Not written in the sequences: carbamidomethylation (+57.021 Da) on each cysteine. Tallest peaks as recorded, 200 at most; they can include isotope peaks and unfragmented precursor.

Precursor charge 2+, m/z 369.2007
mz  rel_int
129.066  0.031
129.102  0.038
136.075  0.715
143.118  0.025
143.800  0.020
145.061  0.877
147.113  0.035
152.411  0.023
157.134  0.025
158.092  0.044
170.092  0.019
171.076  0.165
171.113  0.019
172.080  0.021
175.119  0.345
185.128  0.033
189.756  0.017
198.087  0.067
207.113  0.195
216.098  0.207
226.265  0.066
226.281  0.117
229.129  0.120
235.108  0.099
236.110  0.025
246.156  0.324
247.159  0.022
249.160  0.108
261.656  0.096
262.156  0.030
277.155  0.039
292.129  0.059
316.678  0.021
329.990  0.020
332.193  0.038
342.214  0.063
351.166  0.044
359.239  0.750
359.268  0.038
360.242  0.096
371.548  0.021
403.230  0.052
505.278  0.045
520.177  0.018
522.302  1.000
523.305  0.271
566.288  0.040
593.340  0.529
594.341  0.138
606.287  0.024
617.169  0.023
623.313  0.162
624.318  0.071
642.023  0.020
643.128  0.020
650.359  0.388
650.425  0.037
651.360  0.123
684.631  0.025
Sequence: SGAYIAR
Posterior probability: 99%
Modified residues: none
Chemical formula: C32H52N10O10
Theoretical neutral mass: 736.3868 Da
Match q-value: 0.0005
Observed mass: 736.387 Da
Explained peaks: 522.302 [y4]; 145.061 [b2]; 359.239 [y3]; 136.075 [imm Y]; 593.340 [y5]; 650.359 [y6]; 175.119 [y1]; 246.156 [y2]; 523.305 [y4 M+1]; 216.098 [b3]; 207.113 [AY-CO internal]; 594.341 [y5 M+1]; 651.360 [y6 M+1]; 229.129 [y2-NH3]; 249.160 [YI-CO internal]; 235.108 [AY internal]; 261.656 [y4^2+]; 360.242 [y3 M+1]; 198.087 [b3-H2O]; 342.214 [y3-NH3]; 292.129 [GAY internal]; 505.278 [y4-NH3]; 158.092 [y1-NH3]; 277.155 [YI internal]; 185.128 [IA internal]; 129.066 [GA internal]; 262.156 [y4^2+ M+1]; 157.134 [IA-CO internal]; 236.110 [AY internal M+1]; 247.159 [y2 M+1]

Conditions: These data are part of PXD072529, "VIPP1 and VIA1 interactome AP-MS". Organisms in this study: Synechocystis sp. PCC 6803 and Chlamydomonas reinhardtii. Sample conditions: extract: co-immunoprecipitation eluate, in-gel trypsin digest. Peptides were generated by digestion with trypsin. Which fragmentation method? HCD.